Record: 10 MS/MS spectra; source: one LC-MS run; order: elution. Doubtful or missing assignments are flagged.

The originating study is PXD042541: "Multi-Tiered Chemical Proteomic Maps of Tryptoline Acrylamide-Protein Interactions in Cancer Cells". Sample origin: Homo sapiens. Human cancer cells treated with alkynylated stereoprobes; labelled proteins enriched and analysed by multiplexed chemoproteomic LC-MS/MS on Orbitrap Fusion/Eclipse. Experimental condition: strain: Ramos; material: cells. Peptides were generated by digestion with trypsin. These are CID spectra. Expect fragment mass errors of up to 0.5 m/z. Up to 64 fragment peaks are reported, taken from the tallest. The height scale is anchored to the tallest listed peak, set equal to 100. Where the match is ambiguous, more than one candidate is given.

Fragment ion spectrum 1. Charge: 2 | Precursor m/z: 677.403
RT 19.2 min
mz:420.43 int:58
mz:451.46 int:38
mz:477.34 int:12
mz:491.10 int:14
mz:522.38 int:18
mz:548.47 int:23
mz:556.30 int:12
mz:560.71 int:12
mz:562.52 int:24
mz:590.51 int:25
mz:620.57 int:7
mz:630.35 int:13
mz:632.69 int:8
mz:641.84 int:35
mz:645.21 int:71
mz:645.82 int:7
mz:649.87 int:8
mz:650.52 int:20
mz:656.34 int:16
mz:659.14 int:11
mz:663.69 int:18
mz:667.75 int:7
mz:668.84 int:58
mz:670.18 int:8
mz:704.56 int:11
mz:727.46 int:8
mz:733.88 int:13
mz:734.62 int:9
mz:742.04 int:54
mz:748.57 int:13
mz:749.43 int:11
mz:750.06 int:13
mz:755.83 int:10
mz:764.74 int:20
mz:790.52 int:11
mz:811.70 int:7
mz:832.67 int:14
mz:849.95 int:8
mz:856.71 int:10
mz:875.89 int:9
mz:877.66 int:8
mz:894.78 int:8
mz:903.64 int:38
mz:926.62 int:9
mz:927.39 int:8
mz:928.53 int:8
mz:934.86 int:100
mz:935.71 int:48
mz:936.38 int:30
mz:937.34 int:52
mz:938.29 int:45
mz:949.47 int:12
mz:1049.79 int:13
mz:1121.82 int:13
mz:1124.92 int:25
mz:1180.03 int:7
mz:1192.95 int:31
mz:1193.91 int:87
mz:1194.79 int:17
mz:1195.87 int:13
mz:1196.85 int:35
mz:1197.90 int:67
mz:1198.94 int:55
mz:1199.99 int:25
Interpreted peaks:
451.46,y(1)
522.38,y(2)
650.52,y(3)
764.74,y(4)
877.66,y(5)
934.86,y(6)
420.43,b(1)
477.34,b(2)
590.51,b(3)
704.56,b(4)
832.67,b(5)
903.64,b(6)
562.52,a(3)
668.84,precursor-H2O(2+)
935.71,y(6) 13C
Ranking:
- [+304.2071]-DGLNQAK[+304.2071] 99%
Theoretical neutral mass: 1352.7909 Da; Measured neutral mass: 1352.791 Da

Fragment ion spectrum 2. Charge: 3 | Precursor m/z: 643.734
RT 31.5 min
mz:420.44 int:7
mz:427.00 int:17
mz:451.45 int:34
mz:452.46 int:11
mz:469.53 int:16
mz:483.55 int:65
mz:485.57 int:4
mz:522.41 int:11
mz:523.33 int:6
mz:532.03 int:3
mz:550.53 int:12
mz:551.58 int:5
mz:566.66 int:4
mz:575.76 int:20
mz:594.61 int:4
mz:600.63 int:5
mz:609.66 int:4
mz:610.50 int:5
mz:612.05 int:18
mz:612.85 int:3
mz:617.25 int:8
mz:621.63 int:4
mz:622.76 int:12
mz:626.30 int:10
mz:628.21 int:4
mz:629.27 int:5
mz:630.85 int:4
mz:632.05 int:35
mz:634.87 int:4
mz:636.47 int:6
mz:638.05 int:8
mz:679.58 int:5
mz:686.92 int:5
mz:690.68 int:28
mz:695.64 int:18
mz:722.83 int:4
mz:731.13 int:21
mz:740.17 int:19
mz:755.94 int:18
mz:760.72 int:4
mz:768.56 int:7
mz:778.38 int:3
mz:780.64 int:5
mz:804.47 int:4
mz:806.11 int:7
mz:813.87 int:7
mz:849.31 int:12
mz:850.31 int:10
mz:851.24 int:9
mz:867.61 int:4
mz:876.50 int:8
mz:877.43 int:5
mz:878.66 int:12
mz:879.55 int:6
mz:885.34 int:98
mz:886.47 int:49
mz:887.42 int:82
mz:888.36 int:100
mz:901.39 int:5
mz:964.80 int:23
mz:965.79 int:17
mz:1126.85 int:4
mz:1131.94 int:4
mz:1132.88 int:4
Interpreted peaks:
451.45,y(1)
550.53,y(2)
679.58,y(3)
780.64,y(4)
867.61,y(5)
964.80,y(6)
755.94,y(8)(2+)
420.44,b(1)
427.00,b(2)(2+)
532.03,b(4)(2+)
575.76,b(5)(2+)
626.30,b(6)(2+)
690.68,b(7)(2+)
740.17,b(8)(2+)
731.13,b(8)-H2O(2+)
638.05,precursor-H2O(3+)
452.46,y(1) 13C
551.58,y(2) 13C
Ranking:
- [+304.2071]-DK[+304.2071]LPSTEVK[+304.2071] 99%
Theoretical neutral mass: 1928.1764 Da; Measured neutral mass: 1928.180 Da

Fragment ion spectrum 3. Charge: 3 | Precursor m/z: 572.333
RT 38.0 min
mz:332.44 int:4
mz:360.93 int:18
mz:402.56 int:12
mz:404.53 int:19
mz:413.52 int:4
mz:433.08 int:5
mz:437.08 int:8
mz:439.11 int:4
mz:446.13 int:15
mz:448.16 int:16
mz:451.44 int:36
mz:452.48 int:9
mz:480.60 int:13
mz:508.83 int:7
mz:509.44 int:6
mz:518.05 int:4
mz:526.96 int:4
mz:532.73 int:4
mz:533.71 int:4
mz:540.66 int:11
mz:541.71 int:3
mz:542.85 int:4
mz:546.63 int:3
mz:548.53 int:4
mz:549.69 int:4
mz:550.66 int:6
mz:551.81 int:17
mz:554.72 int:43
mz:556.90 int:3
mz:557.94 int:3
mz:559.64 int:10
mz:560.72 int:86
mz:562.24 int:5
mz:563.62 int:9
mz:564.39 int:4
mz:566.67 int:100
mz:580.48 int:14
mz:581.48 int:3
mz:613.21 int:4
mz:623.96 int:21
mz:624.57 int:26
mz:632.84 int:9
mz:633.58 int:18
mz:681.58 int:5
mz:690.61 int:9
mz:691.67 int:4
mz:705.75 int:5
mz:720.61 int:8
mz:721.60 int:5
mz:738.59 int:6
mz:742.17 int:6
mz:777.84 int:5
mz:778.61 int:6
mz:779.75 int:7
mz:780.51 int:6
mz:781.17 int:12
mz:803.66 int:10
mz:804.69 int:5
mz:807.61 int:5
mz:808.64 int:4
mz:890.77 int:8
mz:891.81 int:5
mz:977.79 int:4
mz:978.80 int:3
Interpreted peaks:
451.44,y(1)
580.48,y(2)
681.58,y(3)
738.59,y(4)
413.52,y(5)(2+)
633.58,b(3)
690.61,b(4)
803.66,b(5)
402.56,b(5)(2+)
890.77,b(6)
446.13,b(6)(2+)
977.79,b(7)
720.61,y(4)-H2O
807.61,y(5)-H2O
404.53,y(5)-H2O(2+)
480.60,b(7)-H2O(2+)
559.64,b(9)-H2O(2+)
623.96,b(10)-H2O(2+)
566.67,precursor-H2O(3+)
452.48,y(1) 13C
581.48,y(2) 13C
691.67,b(4) 13C
804.69,b(5) 13C
891.81,b(6) 13C
Ranking:
- [+304.2071]-NLTGLSSGTEK[+304.2071] 99%
Theoretical neutral mass: 1713.9758 Da; Measured neutral mass: 1713.977 Da

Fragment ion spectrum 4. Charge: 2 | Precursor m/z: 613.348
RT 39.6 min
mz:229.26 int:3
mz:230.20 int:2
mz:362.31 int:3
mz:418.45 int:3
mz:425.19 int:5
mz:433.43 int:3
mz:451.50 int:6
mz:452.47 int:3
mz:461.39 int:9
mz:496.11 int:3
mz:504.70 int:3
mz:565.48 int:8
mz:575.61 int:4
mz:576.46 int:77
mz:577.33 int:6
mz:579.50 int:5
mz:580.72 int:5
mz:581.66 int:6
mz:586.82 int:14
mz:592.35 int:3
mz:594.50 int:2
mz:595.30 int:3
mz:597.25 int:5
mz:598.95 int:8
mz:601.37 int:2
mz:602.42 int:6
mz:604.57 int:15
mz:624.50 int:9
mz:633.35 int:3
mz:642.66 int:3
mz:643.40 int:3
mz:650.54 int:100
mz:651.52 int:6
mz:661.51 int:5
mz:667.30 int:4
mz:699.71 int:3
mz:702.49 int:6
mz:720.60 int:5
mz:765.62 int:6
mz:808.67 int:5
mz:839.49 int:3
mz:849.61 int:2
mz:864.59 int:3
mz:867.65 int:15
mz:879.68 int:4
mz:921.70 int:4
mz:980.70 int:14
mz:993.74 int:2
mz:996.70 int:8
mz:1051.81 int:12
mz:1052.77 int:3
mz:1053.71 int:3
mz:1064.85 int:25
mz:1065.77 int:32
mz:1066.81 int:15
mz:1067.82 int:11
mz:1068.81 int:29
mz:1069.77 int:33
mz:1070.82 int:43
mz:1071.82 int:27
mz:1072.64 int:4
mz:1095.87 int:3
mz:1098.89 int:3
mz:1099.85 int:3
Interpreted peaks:
650.54,y(6)
765.62,y(7)
864.59,y(8)
362.31,b(1)
461.39,b(2)
576.46,b(3)
720.60,b(5)
867.65,b(6)
980.70,b(7)
1051.81,b(8)
229.26,y(2)-NH3
702.49,b(5)-H2O
849.61,b(6)-H2O
433.43,a(2)
604.57,precursor-H2O(2+)
577.33,b(3) 13C
651.52,y(6) 13C
1052.77,b(8) 13C
Ranking:
- [+304.2071]-GVDGSFLAR 90%
- [+304.2071]-ISAAGYPSR 5%
Different peptides fit this precursor.
Theoretical neutral mass: 1224.6787 Da; Measured neutral mass: 1224.681 Da

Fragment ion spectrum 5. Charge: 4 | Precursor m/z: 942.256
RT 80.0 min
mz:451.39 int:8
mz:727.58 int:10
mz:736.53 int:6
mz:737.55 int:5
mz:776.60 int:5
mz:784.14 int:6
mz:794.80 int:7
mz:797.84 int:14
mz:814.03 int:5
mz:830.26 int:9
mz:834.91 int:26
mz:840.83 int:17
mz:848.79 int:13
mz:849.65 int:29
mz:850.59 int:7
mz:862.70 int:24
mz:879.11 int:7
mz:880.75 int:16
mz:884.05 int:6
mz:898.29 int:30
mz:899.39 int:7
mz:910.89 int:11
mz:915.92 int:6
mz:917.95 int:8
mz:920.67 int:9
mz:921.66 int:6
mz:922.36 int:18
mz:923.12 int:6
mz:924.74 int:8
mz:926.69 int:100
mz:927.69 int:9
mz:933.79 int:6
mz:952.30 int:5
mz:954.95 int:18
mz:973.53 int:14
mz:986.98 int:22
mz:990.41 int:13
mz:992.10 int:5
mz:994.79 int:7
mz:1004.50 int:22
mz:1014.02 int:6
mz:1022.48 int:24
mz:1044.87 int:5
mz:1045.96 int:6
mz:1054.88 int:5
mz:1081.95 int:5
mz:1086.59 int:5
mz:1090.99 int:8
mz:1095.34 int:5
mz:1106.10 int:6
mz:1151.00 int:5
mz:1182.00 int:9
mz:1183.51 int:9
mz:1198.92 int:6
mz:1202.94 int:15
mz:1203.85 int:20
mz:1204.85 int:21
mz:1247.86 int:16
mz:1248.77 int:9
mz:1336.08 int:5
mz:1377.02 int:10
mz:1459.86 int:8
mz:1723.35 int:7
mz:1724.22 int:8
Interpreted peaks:
451.39,y(1)
794.80,y(8)(2+)
830.26,y(9)(2+)
880.75,y(10)(2+)
986.98,y(12)(2+)
1022.48,y(13)(2+)
1090.99,y(14)(2+)
797.84,y(16)(3+)
840.83,y(17)(3+)
879.11,y(18)(3+)
973.53,y(21)(3+)
736.53,b(4)
849.65,b(5)
1247.86,b(9)
1377.02,b(10)
862.70,b(13)(2+)
898.29,b(14)(2+)
954.95,b(15)(2+)
1004.50,b(16)(2+)
1336.08,b(22)(2+)
1045.96,b(17)-H2O(2+)
850.59,b(5) 13C
1248.77,b(9) 13C
Ranking:
- [+304.2071]-DGQMLPGEDEPLHALVTANTM[+15.9949]ENVK[+304.2071]K[+304.2071] 99%
Theoretical neutral mass: 3764.9899 Da; Measured neutral mass: 3764.995 Da

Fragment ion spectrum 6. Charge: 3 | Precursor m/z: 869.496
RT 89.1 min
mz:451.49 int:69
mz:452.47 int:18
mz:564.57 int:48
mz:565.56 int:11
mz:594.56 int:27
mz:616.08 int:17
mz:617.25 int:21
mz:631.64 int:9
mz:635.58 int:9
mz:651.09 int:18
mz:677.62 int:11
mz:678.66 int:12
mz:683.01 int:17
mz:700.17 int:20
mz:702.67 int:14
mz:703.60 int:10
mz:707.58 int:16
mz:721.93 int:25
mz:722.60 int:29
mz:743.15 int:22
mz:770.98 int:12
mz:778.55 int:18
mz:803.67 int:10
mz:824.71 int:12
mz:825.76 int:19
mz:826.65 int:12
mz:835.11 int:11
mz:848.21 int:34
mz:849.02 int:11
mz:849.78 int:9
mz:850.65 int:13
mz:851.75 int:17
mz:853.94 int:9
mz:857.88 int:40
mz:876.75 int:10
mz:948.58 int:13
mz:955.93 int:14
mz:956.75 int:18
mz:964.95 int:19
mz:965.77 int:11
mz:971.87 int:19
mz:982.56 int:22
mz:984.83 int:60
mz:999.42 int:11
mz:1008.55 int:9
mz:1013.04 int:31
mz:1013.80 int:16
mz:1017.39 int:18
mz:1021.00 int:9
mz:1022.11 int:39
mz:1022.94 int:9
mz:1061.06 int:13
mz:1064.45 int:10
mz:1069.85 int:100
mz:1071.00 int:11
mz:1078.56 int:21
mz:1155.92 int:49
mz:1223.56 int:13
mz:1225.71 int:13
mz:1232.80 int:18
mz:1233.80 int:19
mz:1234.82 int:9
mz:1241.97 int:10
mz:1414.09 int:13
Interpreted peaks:
451.49,y(1)
564.57,y(2)
722.60,y(4)
850.65,y(5)
651.09,b(10)(2+)
1414.09,b(11)
707.58,b(11)(2+)
743.15,b(12)(2+)
778.55,b(13)(2+)
971.87,b(17)(2+)
1022.11,b(18)(2+)
1013.04,b(18)-H2O(2+)
1069.85,b(19)-H2O(2+)
452.47,y(1) 13C
565.56,y(2) 13C
Ranking:
- [+304.2071]-ALPDGESNVLIAANSQGTIK[+304.2071] 90%
Theoretical neutral mass: 2605.4572 Da; Measured neutral mass: 2605.466 Da

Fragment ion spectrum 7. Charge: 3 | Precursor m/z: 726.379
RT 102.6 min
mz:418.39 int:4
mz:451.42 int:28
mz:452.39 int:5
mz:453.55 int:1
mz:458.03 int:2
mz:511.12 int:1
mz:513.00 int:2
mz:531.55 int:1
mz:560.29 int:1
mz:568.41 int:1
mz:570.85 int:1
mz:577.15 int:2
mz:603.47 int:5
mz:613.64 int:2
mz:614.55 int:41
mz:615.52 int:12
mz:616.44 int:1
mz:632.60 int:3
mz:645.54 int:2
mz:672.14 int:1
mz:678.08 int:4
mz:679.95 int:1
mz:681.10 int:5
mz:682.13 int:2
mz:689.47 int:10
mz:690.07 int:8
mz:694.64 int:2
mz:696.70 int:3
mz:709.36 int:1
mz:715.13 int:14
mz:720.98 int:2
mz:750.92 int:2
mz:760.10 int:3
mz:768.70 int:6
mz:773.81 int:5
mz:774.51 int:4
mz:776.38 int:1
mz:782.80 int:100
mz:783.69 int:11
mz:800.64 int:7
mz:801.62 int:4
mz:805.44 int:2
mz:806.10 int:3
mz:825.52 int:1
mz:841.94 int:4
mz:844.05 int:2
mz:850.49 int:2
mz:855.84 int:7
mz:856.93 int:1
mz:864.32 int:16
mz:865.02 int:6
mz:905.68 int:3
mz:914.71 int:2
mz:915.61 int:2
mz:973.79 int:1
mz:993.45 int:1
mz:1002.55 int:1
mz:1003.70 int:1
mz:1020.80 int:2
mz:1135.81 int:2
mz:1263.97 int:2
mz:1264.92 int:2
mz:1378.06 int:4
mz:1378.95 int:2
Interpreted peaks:
451.42,y(1)
614.55,y(2)
800.64,y(3)
458.03,y(4)(2+)
418.39,b(1)
905.68,b(5)
1135.81,b(7)
632.60,b(8)(2+)
689.47,b(9)(2+)
782.80,b(10)(2+)
864.32,b(11)(2+)
452.39,y(1) 13C
615.52,y(2) 13C
801.62,y(3) 13C
Ranking:
- [+304.2071]-ILNMEDDQNWYK[+304.2071] 99%
Theoretical neutral mass: 2176.1120 Da; Measured neutral mass: 2176.115 Da

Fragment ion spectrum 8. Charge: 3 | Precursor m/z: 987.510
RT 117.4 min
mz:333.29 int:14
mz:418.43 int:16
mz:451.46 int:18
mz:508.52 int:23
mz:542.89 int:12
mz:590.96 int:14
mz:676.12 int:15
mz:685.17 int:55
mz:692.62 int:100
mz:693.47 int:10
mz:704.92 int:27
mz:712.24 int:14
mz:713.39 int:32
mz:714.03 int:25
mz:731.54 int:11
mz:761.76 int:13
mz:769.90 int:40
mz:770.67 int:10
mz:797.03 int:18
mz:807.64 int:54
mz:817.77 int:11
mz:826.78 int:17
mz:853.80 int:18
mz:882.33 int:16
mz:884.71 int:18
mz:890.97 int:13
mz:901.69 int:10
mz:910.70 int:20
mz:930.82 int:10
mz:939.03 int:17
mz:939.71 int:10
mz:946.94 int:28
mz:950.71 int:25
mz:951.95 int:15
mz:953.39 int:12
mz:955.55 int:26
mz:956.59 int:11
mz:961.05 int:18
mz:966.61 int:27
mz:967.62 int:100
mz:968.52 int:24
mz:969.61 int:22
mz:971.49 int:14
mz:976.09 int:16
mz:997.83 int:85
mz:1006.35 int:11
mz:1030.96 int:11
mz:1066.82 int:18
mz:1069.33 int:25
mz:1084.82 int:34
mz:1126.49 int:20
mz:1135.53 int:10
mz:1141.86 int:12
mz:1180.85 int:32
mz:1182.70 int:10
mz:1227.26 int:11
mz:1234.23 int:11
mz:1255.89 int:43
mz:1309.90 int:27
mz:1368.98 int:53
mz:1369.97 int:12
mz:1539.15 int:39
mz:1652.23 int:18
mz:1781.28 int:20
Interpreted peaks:
451.46,y(1)
508.52,y(2)
692.62,y(4)
807.64,y(5)
967.62,y(6)
1066.82,y(7)
1180.85,y(8)
590.96,y(8)(2+)
1309.90,y(9)
712.24,y(10)(2+)
797.03,y(12)(2+)
853.80,y(13)(2+)
910.70,y(14)(2+)
418.43,b(1)
884.71,b(5)
955.55,b(6)
1084.82,b(7)
1141.86,b(8)
1368.98,b(10)
685.17,b(10)(2+)
713.39,b(11)(2+)
1539.15,b(12)
1652.23,b(13)
826.78,b(13)(2+)
1781.28,b(14)
997.83,b(16)(2+)
1135.53,b(18)(2+)
1227.26,b(20)(2+)
950.71,y(6)-NH3
817.77,b(13)-H2O(2+)
882.33,b(14)-H2O(2+)
1126.49,b(18)-H2O(2+)
769.90,b(12)(2+) or b(4)
1255.89,b(9) or b(21)(2+)
693.47,y(4) 13C
956.59,b(6) 13C
968.52,y(6) 13C
1369.97,b(10) 13C
Ranking:
- [+304.2071]-ISYTDAEGNLGLLENVC[+57.0215]DPSGK[+304.2071] 99%
Theoretical neutral mass: 2959.5094 Da; Measured neutral mass: 2959.508 Da

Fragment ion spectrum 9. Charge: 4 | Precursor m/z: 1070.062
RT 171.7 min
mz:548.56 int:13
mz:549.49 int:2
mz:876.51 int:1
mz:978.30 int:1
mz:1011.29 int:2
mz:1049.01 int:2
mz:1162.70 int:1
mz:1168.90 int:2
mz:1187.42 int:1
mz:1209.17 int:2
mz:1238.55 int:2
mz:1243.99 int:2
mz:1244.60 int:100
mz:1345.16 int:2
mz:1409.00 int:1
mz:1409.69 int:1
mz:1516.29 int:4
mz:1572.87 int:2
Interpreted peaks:
548.56,y(2)
876.51,y(5)
1011.29,b(17)(2+)
549.49,y(2) 13C
Ranking:
- [+304.2071]-VVDNPIYLSDMGAALTGAESHELQDVLEETNIPK[+304.2071] 60%
- none of these 40%
Measured neutral mass: 4276.219 Da

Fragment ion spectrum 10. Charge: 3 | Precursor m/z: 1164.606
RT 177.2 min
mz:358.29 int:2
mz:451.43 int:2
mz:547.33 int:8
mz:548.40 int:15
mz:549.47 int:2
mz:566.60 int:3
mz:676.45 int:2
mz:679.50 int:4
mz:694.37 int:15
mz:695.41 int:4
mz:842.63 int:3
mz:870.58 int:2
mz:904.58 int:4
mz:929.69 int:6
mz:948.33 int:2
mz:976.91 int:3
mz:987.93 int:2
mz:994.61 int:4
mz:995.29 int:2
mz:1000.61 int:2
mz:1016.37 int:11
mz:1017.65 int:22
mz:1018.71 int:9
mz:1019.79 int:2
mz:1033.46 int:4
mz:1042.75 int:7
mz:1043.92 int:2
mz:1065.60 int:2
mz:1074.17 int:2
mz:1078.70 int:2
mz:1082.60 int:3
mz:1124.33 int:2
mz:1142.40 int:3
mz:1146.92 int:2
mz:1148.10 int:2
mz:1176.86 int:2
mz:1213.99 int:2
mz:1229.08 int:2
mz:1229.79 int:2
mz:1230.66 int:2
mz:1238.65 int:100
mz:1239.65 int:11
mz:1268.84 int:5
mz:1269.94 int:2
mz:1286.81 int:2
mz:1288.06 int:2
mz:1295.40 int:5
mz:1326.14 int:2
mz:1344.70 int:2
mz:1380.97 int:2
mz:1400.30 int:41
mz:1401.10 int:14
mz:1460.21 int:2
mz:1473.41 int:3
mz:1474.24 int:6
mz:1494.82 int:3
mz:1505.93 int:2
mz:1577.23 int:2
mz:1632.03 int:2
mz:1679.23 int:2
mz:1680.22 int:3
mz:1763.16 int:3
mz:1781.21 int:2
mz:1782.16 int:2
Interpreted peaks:
451.43,y(1)
548.40,y(2)
1016.37,y(16)(2+)
1238.65,y(20)(2+)
547.33,b(4)
694.37,b(5)
904.58,b(7)
1017.65,b(8)
870.58,b(15)-H2O(2+)
549.47,y(2) 13C
695.41,b(5) 13C
1018.71,b(8) 13C
Ranking:
- [+42.0106]-M[+15.9949]DELFPLIFPAEPAQASGPYVEIIEQPK[+304.2071] 90%
Theoretical neutral mass: 3490.7907 Da; Measured neutral mass: 3490.796 Da